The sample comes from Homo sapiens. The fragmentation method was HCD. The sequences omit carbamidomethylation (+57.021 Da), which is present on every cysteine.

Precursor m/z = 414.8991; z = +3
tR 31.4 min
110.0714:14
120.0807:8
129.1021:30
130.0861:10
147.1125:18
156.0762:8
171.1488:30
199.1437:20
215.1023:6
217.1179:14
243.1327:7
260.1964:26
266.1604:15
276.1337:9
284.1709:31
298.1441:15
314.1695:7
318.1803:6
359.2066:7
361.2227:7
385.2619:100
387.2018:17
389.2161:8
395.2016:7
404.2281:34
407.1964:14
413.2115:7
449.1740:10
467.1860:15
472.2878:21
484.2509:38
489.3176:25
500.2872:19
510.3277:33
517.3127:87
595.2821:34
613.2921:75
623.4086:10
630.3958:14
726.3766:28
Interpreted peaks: {"110.0714": "imm(H)", "120.0807": "b3-H2O²⁺", "129.1021": "y1-H2O", "130.0861": "y1-NH3", "147.1125": "y1", "243.1327": "int IE", "266.1604": "y2-H2O", "276.1337": "int AGF", "284.1709": "y2", "298.1441": "y5-H2O²⁺", "314.1695": "int IEA", "318.1803": "int GFI", "387.2018": "b4-NH3", "389.2161": "int AGFI", "395.2016": "y3-H2O", "404.2281": "b4", "413.2115": "y3", "467.1860": "int EAEH", "484.2509": "y4", "489.3176": "a5", "500.2872": "b5-NH3", "517.3127": "b5", "595.2821": "y5-H2O", "613.2921": "y5", "630.3958": "b6", "726.3766": "y6"}
Plausible peptides:
1) KAGFIIEAEHK (prob. 0.99)
Mods: none
Formula: C57H91N15O16
Calculated mass: 1241.6768 Da
Mass error: -1.1 ppm
Share of listed intensity explained: 65%
Cleavages seen: 7 of 10
Protein's organism: Homo sapiens
Measured neutral mass: 1241.675 Da
Residues the ladder does not order: K1-F4